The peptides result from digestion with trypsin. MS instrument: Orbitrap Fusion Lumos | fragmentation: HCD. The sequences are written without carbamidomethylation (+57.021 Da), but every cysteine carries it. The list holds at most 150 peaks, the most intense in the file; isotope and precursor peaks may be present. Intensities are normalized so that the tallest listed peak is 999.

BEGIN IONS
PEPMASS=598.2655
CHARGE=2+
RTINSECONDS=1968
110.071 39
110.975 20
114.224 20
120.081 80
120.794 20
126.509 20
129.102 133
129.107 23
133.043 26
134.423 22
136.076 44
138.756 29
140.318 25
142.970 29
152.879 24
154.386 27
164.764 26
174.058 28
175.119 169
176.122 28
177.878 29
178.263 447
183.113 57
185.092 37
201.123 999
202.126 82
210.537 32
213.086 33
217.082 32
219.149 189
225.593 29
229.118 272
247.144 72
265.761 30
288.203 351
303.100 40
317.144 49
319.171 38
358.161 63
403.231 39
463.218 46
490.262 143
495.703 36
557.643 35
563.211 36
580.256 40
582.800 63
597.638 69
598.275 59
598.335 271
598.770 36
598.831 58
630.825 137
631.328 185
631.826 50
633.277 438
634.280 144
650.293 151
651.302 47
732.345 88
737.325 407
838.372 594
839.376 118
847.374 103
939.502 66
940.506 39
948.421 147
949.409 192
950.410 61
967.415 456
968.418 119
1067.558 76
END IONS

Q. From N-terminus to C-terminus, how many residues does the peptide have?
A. It contains 10 residues.

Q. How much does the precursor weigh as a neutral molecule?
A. 1194.516 Da; that is (m/z − 1.00728) times 2.

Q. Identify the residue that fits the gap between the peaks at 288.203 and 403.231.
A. Spacing 115.028 -> aspartate (D), residue mass 115.027.

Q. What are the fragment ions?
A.
175.119  y1+ +R
288.203  y2+ +I
403.231  y3+ +D
490.262  y4+ +S
650.293  y5+ +C
737.325  y6+ +S
838.372  y7+ +T
967.415  y8+ +E
229.118  b2+ +DL
358.161  b3+ +E
949.409  y8-H2O+
201.123  a2+
133.043  imm. C(cam)
176.122  y1+ M+1
202.126  a2+ M+1
651.302  y5+ M+1
839.376  y7+ M+1
950.410  y8-H2O+ M+1
968.418  y8+ M+1

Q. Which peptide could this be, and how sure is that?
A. {"DLETSCSDIR": "secure, 99%"}

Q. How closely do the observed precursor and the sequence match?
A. The m/z should be 598.2666 in theory, so the error is -1.9 ppm.

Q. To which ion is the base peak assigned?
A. m/z 201.123 is due to a2+, that is, the first 2 residues (DL), charge 1+, minus CO.

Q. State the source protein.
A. Dynactin subunit 1 (DCTN1, A0A8I5NN68, Papio anubis), residues 941 to 950.